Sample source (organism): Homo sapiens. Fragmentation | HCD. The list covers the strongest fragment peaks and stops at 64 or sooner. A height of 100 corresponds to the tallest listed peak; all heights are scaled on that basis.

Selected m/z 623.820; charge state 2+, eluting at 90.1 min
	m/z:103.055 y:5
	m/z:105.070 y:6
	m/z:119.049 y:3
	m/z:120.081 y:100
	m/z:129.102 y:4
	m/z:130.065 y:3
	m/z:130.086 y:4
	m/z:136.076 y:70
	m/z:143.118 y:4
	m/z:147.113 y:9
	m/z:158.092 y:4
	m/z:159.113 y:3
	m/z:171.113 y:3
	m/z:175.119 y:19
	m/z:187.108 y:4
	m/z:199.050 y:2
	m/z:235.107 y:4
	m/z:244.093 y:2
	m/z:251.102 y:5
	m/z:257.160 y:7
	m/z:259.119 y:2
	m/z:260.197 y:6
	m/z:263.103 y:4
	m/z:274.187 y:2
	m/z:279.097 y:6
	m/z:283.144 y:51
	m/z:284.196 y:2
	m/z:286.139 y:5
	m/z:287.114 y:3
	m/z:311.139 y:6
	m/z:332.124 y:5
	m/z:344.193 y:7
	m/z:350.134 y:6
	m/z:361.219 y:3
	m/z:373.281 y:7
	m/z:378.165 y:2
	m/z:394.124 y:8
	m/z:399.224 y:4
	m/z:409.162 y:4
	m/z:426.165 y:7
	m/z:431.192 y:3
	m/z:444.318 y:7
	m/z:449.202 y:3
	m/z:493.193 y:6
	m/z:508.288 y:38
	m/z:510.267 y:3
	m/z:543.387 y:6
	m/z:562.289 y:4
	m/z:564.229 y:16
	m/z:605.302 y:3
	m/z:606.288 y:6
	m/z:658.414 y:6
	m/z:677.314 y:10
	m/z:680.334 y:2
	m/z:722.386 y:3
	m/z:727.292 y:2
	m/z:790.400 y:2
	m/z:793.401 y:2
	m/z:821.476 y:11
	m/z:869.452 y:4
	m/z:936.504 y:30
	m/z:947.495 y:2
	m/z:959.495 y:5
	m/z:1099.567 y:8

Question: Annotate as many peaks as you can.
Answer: 147.11 [y1+ +K], 260.20 [y2+ +I], 373.28 [y3+ +L], 444.32 [y4+ +A], 543.39 [y5+ +V], 658.41 [y6+ +D], 821.48 [y7+ +Y], 936.50 [y8+ +D], 1099.57 [y9+ +Y], 311.14 [b2+ +FY], 426.17 [b3+ +D], 129.10 [y1-H2O+], 130.09 [y1-NH3+], 283.14 [a2+], 143.12 [int VA-CO], 171.11 [int VA], 251.10 [int YD-CO], 279.10 [int YD], 284.20 [int VAL], 286.14 [int DVA], 378.17 [int YDV], 394.12 [int DYD], 399.22 [int DVAL], 449.20 [int YDVA], 493.19 [int DYDV], 120.08 [Imm-F], 136.08 [Imm-Y]

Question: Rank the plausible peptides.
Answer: FYDYDVALIK - 0.99

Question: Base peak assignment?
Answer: The annotation at m/z 120.081 is Imm-F, which stands for the immonium ion of phenylalanine.

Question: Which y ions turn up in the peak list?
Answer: y1, y2, y3, y4, y5, y6, y7, y8 and y9.

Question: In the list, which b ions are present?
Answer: b2 and b3.